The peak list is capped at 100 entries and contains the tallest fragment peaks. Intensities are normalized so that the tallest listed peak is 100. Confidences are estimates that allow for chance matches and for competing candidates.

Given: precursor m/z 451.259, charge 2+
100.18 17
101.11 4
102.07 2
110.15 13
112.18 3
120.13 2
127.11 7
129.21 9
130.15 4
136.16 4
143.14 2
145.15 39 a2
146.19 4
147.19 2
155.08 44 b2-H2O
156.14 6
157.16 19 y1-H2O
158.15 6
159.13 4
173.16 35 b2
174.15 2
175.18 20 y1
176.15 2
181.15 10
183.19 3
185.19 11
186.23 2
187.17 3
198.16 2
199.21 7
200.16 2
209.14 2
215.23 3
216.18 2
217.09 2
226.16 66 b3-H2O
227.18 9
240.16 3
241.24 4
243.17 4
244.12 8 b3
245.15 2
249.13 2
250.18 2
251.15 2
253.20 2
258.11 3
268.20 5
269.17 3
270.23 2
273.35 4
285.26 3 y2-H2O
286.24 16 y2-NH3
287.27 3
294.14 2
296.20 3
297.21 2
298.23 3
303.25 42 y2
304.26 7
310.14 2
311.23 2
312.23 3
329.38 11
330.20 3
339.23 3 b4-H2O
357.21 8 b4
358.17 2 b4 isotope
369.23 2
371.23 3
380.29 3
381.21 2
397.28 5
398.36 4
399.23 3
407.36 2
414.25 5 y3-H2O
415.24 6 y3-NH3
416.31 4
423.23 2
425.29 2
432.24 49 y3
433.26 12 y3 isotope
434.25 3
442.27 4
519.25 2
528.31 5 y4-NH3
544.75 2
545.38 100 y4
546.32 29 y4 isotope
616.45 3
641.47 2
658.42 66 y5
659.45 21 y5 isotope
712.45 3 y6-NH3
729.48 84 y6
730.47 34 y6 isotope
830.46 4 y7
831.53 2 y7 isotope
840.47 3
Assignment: ATALIEQR (prob. 0.99)
Formula: C38H68N12O13; Theoretical neutral mass: 900.5029 Da; Backbone bonds with an ion: 7 of 7; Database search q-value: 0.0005; Protein match: Ankyrin repeat domain-containing protein 2 (ANKRD2, Q9GZV1); Position in protein: 41-48; Protein's organism: Homo sapiens; Neutral mass: 900.503 Da; Order not fixed by the main ion series: none

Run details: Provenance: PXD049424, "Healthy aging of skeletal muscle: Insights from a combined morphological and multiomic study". The specimen is from Homo sapiens. Sample conditions: material: skeletal muscle biopsy; clinical group: healthy (no neuromuscular disorder); extract: whole tissue protein lysate, tryptic digest. Digestion protease: trypsin. Recorded with HCD fragmentation (instrument: Orbitrap Fusion Lumos). Fragment tolerance: 0.5 m/z.